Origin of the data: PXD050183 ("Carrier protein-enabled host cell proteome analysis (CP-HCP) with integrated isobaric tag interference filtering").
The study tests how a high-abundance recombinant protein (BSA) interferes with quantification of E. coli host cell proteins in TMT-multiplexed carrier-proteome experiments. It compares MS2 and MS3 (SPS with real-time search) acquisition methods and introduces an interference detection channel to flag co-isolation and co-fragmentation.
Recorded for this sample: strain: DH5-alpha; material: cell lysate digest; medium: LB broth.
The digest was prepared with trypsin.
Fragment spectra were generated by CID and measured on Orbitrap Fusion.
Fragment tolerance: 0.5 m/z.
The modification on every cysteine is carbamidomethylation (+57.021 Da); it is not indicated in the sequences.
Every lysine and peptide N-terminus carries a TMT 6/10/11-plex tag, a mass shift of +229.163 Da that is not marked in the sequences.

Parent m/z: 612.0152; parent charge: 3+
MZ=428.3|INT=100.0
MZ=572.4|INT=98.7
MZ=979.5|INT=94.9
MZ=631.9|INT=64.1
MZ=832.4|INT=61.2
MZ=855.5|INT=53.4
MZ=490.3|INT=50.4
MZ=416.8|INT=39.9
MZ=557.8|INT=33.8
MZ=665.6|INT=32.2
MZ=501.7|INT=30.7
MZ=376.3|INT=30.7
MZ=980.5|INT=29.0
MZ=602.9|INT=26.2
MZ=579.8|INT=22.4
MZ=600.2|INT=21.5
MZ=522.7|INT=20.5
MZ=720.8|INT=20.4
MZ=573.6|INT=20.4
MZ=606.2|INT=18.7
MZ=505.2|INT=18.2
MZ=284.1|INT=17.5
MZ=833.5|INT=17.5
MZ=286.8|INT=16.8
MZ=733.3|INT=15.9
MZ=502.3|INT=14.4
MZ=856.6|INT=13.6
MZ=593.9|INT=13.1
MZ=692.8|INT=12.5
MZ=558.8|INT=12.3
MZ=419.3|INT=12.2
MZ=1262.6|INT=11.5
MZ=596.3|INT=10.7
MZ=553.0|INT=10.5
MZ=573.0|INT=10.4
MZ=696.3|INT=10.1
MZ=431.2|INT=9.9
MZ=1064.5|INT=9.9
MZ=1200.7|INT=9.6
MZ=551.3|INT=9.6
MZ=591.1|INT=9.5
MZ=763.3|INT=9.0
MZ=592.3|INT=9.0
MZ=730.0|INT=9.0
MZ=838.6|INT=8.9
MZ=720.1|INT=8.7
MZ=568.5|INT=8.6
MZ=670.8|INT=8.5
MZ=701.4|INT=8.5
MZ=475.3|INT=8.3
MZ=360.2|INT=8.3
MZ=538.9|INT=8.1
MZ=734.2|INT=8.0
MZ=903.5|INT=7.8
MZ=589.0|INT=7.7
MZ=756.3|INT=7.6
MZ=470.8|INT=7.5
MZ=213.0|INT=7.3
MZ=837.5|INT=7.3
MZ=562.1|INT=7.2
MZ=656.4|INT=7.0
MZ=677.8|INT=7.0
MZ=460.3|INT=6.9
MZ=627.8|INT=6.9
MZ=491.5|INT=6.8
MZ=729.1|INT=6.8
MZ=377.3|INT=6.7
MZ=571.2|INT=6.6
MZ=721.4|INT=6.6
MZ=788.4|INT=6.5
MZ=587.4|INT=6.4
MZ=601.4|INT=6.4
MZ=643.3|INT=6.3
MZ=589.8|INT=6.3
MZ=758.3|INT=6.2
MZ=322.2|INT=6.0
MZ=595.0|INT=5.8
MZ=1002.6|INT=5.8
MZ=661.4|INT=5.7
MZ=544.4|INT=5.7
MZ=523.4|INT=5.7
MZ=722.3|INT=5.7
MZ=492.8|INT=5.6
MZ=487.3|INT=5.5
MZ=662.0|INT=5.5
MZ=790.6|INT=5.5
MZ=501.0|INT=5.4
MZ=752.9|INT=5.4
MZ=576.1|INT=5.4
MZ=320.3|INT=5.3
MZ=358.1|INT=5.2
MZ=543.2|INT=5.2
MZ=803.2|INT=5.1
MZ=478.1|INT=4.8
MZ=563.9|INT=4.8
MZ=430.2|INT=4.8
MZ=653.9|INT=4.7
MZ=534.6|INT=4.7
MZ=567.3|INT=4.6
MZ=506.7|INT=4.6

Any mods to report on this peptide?
None to report.

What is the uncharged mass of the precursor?
It comes to 1833.024 Da, via (m/z − 1.00728) × 3.

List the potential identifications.
- DMGTVVFPDAPVK (0.99)

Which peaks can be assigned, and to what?
286.8 y3++ | 322.2 y4++ | 376.3 y1 | 377.3 y1 iso1 | 416.8 b6++ | 419.3 y6-H2O++ | 428.3 y6++ | 475.3 y2 | 490.3 b7++ | 501.7 y7++ | 505.2 a3 | 538.9 b8++ | 551.3 y8++ | 572.4 y3 | 596.3 b9++ | 606.2 parent-H2O+++ | 631.9 b10++ | 643.3 y4 | 730.0 b12++ | 733.3 b5 | 734.2 b5 iso1 | 832.4 b6 | 833.5 b6 iso1 | 837.5 y6-H2O | 855.5 y6 | 856.6 y6 iso1 | 979.5 b7 | 980.5 b7 iso1 | 1002.6 y7 | 1200.7 y9 | 1262.6 b10

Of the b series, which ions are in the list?
b5, b6, b7, b8, b9, b10 and b12.

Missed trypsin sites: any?
Count: 0.